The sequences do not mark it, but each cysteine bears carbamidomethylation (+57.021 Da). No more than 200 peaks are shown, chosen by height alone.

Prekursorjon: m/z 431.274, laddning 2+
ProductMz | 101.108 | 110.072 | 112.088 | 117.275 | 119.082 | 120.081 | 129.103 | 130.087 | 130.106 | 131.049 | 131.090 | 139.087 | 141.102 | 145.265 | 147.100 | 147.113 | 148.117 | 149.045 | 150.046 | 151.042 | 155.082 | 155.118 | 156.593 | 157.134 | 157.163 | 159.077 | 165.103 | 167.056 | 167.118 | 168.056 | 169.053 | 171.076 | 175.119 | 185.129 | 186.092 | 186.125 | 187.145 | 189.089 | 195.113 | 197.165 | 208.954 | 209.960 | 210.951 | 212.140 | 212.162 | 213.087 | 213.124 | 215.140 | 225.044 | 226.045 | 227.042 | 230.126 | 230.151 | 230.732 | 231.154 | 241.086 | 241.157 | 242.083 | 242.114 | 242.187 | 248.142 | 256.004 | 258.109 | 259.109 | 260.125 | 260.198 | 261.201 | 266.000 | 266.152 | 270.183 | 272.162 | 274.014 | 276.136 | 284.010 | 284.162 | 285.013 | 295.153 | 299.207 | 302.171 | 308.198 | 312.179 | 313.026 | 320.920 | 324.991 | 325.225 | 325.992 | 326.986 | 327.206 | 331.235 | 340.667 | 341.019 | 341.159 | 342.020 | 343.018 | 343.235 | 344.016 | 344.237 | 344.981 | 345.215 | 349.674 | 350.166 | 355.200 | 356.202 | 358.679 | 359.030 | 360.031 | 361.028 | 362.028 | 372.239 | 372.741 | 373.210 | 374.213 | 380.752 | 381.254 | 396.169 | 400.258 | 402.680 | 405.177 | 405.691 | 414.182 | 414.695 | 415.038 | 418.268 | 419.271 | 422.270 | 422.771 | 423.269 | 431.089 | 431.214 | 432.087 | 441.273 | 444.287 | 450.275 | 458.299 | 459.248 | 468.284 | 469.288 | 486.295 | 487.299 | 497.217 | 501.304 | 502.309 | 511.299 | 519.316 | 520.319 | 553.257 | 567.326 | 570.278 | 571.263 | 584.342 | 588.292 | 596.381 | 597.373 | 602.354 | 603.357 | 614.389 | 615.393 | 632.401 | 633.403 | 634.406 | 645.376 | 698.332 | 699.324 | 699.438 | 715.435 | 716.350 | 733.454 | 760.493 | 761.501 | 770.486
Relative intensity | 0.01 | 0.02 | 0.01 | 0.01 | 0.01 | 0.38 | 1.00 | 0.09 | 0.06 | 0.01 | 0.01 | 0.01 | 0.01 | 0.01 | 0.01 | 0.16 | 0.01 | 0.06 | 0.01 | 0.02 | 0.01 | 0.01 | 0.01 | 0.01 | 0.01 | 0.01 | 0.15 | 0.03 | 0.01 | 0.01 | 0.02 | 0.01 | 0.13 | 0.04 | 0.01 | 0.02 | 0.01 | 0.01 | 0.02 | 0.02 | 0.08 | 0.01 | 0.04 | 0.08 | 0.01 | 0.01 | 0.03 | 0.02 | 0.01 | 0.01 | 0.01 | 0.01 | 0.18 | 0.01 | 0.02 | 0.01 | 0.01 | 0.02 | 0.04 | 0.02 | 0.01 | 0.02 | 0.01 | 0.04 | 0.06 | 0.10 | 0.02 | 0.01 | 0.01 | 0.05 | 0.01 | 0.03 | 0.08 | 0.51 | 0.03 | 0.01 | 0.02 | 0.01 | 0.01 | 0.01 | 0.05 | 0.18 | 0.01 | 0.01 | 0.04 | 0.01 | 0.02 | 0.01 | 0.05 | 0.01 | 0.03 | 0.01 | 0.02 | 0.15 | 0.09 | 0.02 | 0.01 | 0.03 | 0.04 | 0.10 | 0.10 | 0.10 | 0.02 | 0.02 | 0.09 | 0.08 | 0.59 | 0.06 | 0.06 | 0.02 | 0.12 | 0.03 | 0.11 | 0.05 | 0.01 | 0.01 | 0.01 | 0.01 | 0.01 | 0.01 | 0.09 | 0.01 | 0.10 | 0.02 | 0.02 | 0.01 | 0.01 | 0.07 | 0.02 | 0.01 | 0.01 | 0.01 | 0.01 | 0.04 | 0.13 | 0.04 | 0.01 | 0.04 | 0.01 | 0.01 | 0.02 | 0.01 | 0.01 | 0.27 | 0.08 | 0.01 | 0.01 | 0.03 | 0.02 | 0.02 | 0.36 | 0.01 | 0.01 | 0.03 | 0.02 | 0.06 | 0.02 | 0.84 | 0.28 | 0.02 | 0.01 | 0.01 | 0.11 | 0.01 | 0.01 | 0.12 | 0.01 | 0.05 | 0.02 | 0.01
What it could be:
* TKLTSALK (very strong)
PTMs: none
Formula: C38H72N10O12
Calculated monoisotopic mass: 860.5331 Da
Backbone bonds with an ion: 7 of 7
Stretches of unproven order: none
Fragment assignments:
y1 147.113
y2 260.198
y3 331.235
y4 418.268
y5 519.316
y6 632.401
y7 760.493
y7++ 380.752
b2 230.151
b3 343.235
b4 444.287
b6 602.354
b7 715.435
y1-H2O 129.103
y1-NH3 130.087
y2-H2O 242.187
y4-H2O 400.258
y5-H2O 501.304
y6-H2O 614.389
y7-NH3++ 372.239
b2-H2O 212.140
b2-NH3 213.124
b3-H2O 325.225
b6-H2O 584.342
prec-H2O++ 422.270
int. TSA-H2O 242.114
int. TSA 260.125
int. SAL 272.162
int. LTS-H2O 284.162
int. LTS 302.171
int. LTSA 373.210
immonium K 101.108
y1-H2O iso1 130.106
y1-NH3 iso1 131.090
y1 iso1 148.117
b2 iso1 231.154
y2 iso1 261.201
b3 iso1 344.237
y7-NH3++ iso1 372.741
int. LTSA iso1 374.213
y7++ iso1 381.254
y4 iso1 419.271
prec-H2O++ iso1 422.771
prec-H2O++ iso2 423.269
y5-H2O iso1 502.309
y5 iso1 520.319
b6 iso1 603.357
y6-H2O iso1 615.393
y6 iso1 633.403
y6 iso2 634.406
y7 iso1 761.501

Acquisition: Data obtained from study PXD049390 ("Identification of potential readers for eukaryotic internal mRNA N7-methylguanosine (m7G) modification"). The sample under study is from Homo sapiens. Sample details: strain: HepG2; material: cell lysate; extract: biotinylated RNA probe streptavidin pull-down; fraction: gel band 05. Digested with trypsin. Instrument of acquisition: Orbitrap Fusion Lumos.